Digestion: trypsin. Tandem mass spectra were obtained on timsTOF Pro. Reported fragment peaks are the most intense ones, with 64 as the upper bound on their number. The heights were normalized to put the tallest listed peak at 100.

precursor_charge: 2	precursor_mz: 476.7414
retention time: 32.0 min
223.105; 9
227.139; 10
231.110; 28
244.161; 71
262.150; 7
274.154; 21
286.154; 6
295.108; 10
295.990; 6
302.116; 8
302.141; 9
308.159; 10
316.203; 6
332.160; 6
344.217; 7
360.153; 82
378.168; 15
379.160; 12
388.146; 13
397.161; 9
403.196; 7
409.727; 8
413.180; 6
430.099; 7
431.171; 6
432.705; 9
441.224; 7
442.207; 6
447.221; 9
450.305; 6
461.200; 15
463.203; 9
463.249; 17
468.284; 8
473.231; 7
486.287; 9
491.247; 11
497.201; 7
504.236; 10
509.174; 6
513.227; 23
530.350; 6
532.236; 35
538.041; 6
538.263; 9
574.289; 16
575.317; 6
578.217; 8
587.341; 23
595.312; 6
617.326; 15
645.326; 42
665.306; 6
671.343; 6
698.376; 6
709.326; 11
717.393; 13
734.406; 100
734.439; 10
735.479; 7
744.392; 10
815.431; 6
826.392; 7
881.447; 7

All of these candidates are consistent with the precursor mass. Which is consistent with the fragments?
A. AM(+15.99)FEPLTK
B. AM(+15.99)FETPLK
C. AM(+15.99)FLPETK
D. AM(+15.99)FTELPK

Choice D, AM(+15.99)FTELPK. Matched ions (b and y): 4 for A, 4 for B, 4 for C and 7 for D.

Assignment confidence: 99%
Marked peaks: y2-NH3 (227.139) | y2 (244.161) | int FTE-H2O (360.153) | int FTE (378.168) | b4-CH4SO (403.196) | y7-NH3++ (432.705) | y7++ (441.224) | y4-H2O (468.284) | y4 (486.287) | int FTEL (491.247) | b5-CH4SO (532.236) | b5-H2O (578.217) | y5 (587.341) | b6-CH4SO (645.326) | b6 (709.326) | y6-NH3 (717.393) | y6 (734.406) | y7 (881.447)